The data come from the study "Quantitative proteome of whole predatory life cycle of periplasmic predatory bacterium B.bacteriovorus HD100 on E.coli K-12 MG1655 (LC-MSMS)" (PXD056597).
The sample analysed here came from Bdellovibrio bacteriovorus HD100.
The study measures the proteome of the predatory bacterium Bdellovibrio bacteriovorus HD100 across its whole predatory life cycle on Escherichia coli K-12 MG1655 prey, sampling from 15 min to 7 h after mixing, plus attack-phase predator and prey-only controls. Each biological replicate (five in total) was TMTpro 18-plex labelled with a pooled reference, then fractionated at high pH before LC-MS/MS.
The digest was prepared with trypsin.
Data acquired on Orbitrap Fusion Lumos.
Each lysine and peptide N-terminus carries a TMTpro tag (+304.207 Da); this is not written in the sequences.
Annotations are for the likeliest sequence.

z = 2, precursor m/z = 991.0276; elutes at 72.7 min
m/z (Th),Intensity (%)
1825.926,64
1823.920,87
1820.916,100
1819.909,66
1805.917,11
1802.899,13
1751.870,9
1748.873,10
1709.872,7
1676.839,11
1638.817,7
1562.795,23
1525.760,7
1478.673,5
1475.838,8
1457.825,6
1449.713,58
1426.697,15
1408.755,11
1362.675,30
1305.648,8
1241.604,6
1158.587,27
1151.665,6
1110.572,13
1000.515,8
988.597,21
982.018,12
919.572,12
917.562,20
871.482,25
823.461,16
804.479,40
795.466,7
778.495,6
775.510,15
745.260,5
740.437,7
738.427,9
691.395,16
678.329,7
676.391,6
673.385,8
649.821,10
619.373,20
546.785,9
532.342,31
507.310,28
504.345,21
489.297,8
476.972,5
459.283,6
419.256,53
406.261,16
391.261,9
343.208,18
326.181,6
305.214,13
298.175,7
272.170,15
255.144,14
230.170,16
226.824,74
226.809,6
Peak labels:
- 255.14: y2-NH3
- 272.17: y2
- 305.21: intact tag
- 326.18: y3-NH3
- 343.21: y3
- 391.26: a1
- 419.26: b1
- 504.35: a2
- 532.34: b2
- 619.37: b3
- 676.39: b4
- 740.44: y8
- 795.47: a5
- 823.46: b5
- 871.48: y9
- 982.02: parent-H2O(2+)
- 1000.52: y10
- 1110.57: b8
- 1158.59: y12
- 1241.60: b9
- 1305.65: y13
- 1362.68: y14
- 1426.70: b12
- 1449.71: y15
- 1525.76: b13
- 1562.80: y16
- 1638.82: b14
- 1709.87: b15
Candidate: NISGFGTEMGGAVIAPR
Posterior probability: 99%
Modified residues: only the fixed ones; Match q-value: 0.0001; Protein: Cys/Met metabolism lyase (PLP-dependent) (Bd1386, Q6MN74); Location: 232-248; Organism: Bdellovibrio bacteriovorus; Measured neutral mass: 1980.041 Da; Residues the ladder does not order: G6-T7, G10-A12, P16-R17